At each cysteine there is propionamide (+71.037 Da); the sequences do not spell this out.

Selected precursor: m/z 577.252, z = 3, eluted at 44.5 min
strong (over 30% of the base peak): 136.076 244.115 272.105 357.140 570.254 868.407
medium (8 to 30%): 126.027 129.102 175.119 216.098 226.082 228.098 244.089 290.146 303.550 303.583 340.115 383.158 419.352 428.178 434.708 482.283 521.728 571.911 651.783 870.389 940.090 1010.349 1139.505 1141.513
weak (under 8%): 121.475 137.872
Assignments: 175.119 y1 +R | 482.283 y4 +IGH | 868.407 y7 +PCD | 434.708 y7^2 | 521.728 y8^2 +C | 1139.505 y9 +P | 570.254 y9^2 | 651.783 y10^2 +Y | 228.098 b2 +[Acetyl]-AN | 357.140 b3 +E | 428.178 b4 +A | 340.115 b3-NH3 | 272.105 int(PC) | 136.076 imm(Y)
Top hit: [Acetyl]-ANEAYPCPCDIGHR
Match confidence: confident
Backbone bonds with an ion: 8 of 13; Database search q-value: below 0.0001; From protein: Carboxymethylenebutenolidase homolog (CMBL, F1N2I5); Location: 2-15; Organism: Bos taurus; Neutral mass: 1728.734 Da

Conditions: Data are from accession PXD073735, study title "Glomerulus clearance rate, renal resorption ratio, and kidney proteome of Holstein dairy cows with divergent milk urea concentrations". Species: Bos taurus. Enzyme used for proteolysis: trypsin. Instrument: Q Exactive HF.